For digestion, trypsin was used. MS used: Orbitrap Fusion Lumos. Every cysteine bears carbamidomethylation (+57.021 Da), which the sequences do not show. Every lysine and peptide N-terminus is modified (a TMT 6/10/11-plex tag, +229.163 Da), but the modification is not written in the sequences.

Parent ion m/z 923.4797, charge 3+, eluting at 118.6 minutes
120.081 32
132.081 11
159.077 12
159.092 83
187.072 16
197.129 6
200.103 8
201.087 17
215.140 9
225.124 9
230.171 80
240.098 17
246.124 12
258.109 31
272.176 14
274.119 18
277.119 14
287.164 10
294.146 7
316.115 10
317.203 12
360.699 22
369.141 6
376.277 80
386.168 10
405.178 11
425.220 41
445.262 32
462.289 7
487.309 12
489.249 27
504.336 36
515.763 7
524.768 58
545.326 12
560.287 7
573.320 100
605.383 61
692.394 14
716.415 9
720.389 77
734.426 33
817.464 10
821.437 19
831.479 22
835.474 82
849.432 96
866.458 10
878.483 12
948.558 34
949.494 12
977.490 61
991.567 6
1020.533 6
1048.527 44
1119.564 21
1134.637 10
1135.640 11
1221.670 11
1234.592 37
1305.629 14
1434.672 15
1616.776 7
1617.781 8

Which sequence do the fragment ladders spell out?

A neutral mass of 2767.417 Da follows from the precursor at m/z 923.4797 with charge 3+.

From a start of water plus a proton (19.018), the y ions read from the C-terminal end:
y1 376.277: +357.259 = K(+229.16)
y2 504.336: +128.059 = Q
y3 605.383: +101.047 = T
y4 734.426: +129.043 = E
y5 835.474: +101.048 = T
y6 948.558: +113.084 = L/I
y7 1134.637: +186.079 = W
y8 1221.670: +87.033 = S
Taking the last y ion from MH+ leaves 1546.75 = an open gap

The b ladder begins at 1.007 (a proton) and is read from the N-terminus:
b1 317.203: +316.196 = S with the terminal +229.16
b2 445.262: +128.059 = Q
b3 573.320: +128.058 = Q
b4 720.389: +147.069 = F
b5 849.432: +129.043 = E
b6 977.490: +128.058 = Q
b7 1048.527: +71.037 = A
b8 1119.564: +71.037 = A
b9 1234.592: +115.028 = D
b10 1305.629: +71.037 = A
b11 1434.672: +129.043 = E

The complement of y 1221.670 lies 113.09 from b 1434.672: L/I

SQQFEQAADAELSWITETQK is the matched peptide, and its calculated mass is 2767.407 Da. The steps do not tell L from I, so the letters chosen there are not shown by the ladders.

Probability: 0.99
Fragment assignments: y1+ 376.277 | y2+ 504.336 | y3+ 605.383 | y4+ 734.426 | y5+ 835.474 | y6+ 948.558 | y7+ 1134.637 | y8+ 1221.670 | b1+ 317.203 | b2+ 445.262 | b3+ 573.320 | b4+ 720.389 | b5+ 849.432 | b6+ 977.490 | b7+ 1048.527 | b8+ 1119.564 | b9+ 1234.592 | b10+ 1305.629 | b11+ 1434.672 | y2-NH3+ 487.309 | y4-H2O+ 716.415 | y5-H2O+ 817.464 | b13-H2O+ 1616.776 | a3+ 545.326 | a4+ 692.394 | a5+ 821.437 | a6+ 949.494 | a7+ 1020.533 | AD-CO internal 159.077 | AD internal 187.072 | IT-H2O internal 197.129 | QA internal 200.103 | AE internal 201.087 | IT internal 215.140 | EQ-H2O internal 240.098 | SW-CO internal 246.124 | EQ internal 258.109 | SW internal 274.119 | FE internal 277.119 | DAE internal 316.115 | QAAD internal 386.168 | QFE internal 405.178 | imm(F) 120.081 | imm(W) 159.092 | intact tag 230.171 | y7+ 13C 1135.640 | b13-H2O+ 13C 1617.781